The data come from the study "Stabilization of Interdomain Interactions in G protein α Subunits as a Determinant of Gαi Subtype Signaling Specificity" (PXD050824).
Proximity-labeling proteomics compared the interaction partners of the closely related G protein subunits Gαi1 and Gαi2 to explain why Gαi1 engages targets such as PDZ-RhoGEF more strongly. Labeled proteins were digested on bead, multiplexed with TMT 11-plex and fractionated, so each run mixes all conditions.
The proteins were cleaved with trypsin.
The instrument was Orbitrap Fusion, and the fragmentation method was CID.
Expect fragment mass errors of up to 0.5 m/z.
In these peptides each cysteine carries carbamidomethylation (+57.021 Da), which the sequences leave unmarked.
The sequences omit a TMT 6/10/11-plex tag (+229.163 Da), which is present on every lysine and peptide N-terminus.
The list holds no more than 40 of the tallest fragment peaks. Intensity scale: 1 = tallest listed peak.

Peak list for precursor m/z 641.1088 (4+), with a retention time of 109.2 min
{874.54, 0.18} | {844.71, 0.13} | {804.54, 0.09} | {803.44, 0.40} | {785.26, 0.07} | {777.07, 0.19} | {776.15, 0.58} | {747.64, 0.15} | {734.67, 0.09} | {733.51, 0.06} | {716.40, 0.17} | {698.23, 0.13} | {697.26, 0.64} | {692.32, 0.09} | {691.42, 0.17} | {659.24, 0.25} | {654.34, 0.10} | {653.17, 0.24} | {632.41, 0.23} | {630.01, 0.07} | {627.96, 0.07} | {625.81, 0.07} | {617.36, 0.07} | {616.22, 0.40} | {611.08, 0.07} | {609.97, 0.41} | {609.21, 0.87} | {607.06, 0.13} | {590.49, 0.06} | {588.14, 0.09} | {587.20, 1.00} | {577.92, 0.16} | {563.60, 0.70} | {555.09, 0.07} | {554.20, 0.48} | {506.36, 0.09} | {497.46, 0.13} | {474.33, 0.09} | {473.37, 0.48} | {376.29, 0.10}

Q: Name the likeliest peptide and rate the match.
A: RIPVQAVWAGWGHASENPK
Confidence: 0.99

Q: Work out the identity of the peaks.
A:
| m/z | ion |
|---|---|
| 376.29 | y1 |
| 473.37 | y2 |
| 474.33 | y2 iso1 |
| 497.46 | b7++ |
| 506.36 | y7++ |
| 563.60 | b13+++ |
| 587.20 | b14+++ or y3 |
| 590.49 | b8++ |
| 616.22 | b15+++ |
| 625.81 | b9++ |
| 627.96 | y9++ |
| 659.24 | b16+++ |
| 697.26 | b17+++ |
| 716.40 | y4 |
| 747.64 | b11++ |
| 776.15 | b12++ |
| 803.44 | y5 |
| 804.54 | y5 iso1 |
| 844.71 | b13++ |
| 874.54 | y6 |

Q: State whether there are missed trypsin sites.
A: 1 in total, after R1.